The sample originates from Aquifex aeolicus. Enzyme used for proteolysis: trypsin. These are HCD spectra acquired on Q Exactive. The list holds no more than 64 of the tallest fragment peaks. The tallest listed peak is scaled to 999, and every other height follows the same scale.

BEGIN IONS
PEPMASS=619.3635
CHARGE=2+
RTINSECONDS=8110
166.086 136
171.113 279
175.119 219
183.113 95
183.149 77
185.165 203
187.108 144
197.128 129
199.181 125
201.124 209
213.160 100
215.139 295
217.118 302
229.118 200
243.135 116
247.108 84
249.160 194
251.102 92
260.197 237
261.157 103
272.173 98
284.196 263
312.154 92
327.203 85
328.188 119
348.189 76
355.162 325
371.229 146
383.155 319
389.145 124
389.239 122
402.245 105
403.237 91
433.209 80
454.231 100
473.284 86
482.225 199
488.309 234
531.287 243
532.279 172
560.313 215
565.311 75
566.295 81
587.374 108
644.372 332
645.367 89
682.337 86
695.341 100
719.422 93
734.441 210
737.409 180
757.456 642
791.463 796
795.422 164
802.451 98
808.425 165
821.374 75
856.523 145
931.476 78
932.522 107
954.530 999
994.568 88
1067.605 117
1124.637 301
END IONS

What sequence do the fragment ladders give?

Precursor: m/z 619.3635; charge: 2+; neutral mass: 1236.712 Da.

y series read C-terminus first; origin at water plus a proton (19.018):
y2 260.197: +241.179 = tentatively K + L/I, order unknown
y3 389.239: +129.042 = E
y4 488.309: +99.070 = V
y5 587.374: +99.065 = V
y6 734.441: +147.067 = F
y7 791.463: +57.022 = G
y8 954.530: +163.067 = Y
y9 1067.605: +113.075 = L/I
y10 1124.637: +57.032 = G
Going from the last y ion to the whole peptide (MH+): 113.08 = L/I

With a proton (1.007) as the starting point, the b ladder from the N-terminus reads:
b2 171.113: +170.106 = tentatively A + V, or G + L/I, order unknown
b3 284.196: +113.083 = L/I

These steps get as far as LGLYGFVVE[241.179 Da], leaving the gaps open. Any L could be I.

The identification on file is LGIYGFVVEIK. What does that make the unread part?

IK weighs 241.179, for the gap of 241.179.
Calculated mass 1236.712 Da; observed 1236.712 Da.

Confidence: 0.99
Identified fragments:
ion	m/z
y(8)	954.530
y(7)	791.463
y(10)	1124.637
b(2)	171.113
b(3)	284.196
y(2)	260.197
y(4)	488.309
y(6)	734.441
y(3)-H2O	371.229
y(3)	389.239
internal-VVE	328.188
y(9)	1067.605
y(5)	587.374